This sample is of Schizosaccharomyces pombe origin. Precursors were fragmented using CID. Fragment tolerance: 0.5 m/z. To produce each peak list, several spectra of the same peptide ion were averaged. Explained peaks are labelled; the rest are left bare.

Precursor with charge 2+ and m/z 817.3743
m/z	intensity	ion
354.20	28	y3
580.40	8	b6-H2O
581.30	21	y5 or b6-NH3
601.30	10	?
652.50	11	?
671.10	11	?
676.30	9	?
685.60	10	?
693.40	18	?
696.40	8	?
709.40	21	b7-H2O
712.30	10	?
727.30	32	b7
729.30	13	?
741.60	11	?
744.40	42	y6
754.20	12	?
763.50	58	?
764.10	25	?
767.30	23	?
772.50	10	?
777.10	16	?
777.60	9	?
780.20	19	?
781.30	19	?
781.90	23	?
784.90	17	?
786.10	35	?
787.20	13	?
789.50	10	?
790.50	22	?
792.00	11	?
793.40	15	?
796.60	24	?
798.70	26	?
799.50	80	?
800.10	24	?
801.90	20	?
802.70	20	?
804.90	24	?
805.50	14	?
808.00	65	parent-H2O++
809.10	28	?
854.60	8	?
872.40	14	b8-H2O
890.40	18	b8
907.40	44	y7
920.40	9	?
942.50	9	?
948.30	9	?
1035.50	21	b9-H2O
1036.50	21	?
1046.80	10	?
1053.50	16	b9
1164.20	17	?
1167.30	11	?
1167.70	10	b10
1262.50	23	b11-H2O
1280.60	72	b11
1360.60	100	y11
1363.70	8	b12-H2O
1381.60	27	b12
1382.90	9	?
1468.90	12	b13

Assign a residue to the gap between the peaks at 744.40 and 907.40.
The gap amounts to 163.00; the matching residue is tyrosine (Y) at residue mass 163.06.

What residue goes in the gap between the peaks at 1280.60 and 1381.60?
A gap of 101.00 fits threonine (T), residue mass 101.05.

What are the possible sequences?
SSVPVQEYYNITSM[+15.9949] (prob. 99%)

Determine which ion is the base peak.
At m/z 1360.60 the ion is y11, which denotes the last 11 residues (PVQEYYNITSM), charge 1+.

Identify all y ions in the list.
y3, y6, y7 and y11.

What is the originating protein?
THO complex subunit tho5 (tho5, Q9USR5), residues 187 to 200.